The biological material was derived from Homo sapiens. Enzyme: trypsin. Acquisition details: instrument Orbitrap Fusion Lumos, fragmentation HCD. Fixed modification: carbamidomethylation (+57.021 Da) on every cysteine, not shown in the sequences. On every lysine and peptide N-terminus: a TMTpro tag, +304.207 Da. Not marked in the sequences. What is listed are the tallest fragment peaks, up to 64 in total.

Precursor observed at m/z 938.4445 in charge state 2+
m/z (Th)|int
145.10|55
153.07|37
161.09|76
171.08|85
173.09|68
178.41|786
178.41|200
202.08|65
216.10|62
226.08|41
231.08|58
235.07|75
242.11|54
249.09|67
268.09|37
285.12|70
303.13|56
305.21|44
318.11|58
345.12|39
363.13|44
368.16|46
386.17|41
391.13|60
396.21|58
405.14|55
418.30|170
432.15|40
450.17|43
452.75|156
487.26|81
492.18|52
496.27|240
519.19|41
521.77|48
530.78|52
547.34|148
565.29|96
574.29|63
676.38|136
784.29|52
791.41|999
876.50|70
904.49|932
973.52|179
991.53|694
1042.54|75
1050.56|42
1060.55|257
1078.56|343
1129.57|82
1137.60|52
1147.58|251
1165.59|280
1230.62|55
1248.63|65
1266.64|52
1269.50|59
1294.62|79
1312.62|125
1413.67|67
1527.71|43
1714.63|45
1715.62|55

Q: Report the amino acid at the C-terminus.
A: A (alanine).

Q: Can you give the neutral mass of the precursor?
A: Using (m/z − 1.00728) × 2, the mass is 1874.874 Da.

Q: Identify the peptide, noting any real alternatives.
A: LEEDISSSM[Oxidation]TNSTAA
Confidence in the match: very high

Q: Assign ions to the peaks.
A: internal TA-CO at 145.10, y2 at 161.09, internal TA at 173.09, internal NS at 202.08, internal TN at 216.10, internal M[Oxidation]T-H2O at 231.08, internal SM[Oxidation] at 235.07, internal M[Oxidation]T at 249.09, internal TNS-H2O at 285.12, internal TNS at 303.13, whole tag at 305.21, internal M[Oxidation]TN-H2O at 345.12, internal M[Oxidation]TN at 363.13, b1 at 418.30, internal SM[Oxidation]TN at 450.17, b2 at 547.34, b3 at 676.38, b4 at 791.41, a5 at 876.50, b5 at 904.49, b6-H2O at 973.52, b6 at 991.53, a7 at 1050.56, b7-H2O at 1060.55, b7 at 1078.56, a8 at 1137.60, b8-H2O at 1147.58, b8 at 1165.59, b9-CH4SO at 1248.63, b9-H2O at 1294.62, b9 at 1312.62, b10 at 1413.67, b11 at 1527.71

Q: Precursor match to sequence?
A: With a calculated m/z of 938.4443, the error comes to +0.2 ppm.

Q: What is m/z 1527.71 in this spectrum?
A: The peak at m/z 1527.71 comes from b11, that is, the first 11 residues (LEEDISSSMTN), charge 1+.

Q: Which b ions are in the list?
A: b1, b2, b3, b4, b5, b6, b7, b8, b9, b10 and b11.

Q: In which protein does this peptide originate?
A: Poly(rC)-binding protein 2 (PCBP2, Q15366), residues 79 to 93.